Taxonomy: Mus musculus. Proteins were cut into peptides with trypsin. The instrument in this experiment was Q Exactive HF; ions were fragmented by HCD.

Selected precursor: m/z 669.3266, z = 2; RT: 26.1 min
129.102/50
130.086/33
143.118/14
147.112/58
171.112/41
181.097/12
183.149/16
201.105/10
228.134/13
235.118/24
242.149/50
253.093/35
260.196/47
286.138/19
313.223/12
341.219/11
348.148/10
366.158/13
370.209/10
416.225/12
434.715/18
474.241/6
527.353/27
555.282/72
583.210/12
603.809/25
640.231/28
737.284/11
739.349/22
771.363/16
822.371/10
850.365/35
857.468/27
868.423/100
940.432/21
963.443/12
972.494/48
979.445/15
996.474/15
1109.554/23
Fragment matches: y1 at 147.112; y2 at 260.196; y5 at 527.353; y8 at 857.468; y9 at 972.494; y10 at 1109.554; y10(2+) at 555.282; y11(2+) at 603.809; b3 at 366.158; y1-H2O at 129.102; y1-NH3 at 130.086; b3-H2O at 348.148; a2 at 201.105
Sequence: MPHDSNEGPILK, 99%
Modifications: none
Calculated mass: 1336.6445 Da
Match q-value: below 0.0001
Measured neutral mass: 1336.639 Da
Order taken from the database: S5-E7, G8-I10
Probable co-eluting peptide: VAAVQPPEEGPSR, charge 2, m/z 668.84; its peaks: b2 at 171.112; b3 at 242.149; b4 at 341.219; y4 at 416.225; y7 at 771.363; y9 at 996.474